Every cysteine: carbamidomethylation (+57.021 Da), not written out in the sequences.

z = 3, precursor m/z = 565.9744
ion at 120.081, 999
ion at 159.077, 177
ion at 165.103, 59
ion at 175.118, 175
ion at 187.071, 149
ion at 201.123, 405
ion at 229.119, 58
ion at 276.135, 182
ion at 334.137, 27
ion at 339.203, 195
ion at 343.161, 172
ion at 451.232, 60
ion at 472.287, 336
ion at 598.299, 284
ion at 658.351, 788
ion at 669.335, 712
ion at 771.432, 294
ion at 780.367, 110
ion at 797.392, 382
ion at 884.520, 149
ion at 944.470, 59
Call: DLNMPIQIIGEPTVR
Estimated confidence: almost certain
Mods: none | Elemental formula: C74H126N20O23S | Bond coverage: 7 of 14 | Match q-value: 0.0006 | Source protein: Pantothenate synthetase (panC, Q88DW8) | Residues: 165-179 | Species: Pseudomonas putida
What each peak is:
GE-CO internal 159.077
y1+ 175.118
GE internal 187.071
a2+ 201.123
b2+ 229.119
PIQ internal 339.203
b3+ 343.161
y4+ 472.287
y6+ 658.351
y7+ 771.432
y8+ 884.520

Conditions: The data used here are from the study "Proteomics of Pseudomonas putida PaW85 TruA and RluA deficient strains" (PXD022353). The sample under study is from Pseudomonas putida KT2440. Cells grown in M9 glucose + casamino acids to mid-log (OD580 ~1.0); whole-cell proteome trypsin digested; label-free LC-MS/MS on Agilent 1200 nanoLC with LTQ Orbitrap XL; MaxQuant/Perseus quantification. Sample details: strain: PaW85 (KT2440 isogenic); material: whole cells; genotype: truA deletion; medium: M9 glucose + casamino acids; time: mid-log phase. For digestion, trypsin was used. The mass spectrometer was LTQ Orbitrap XL.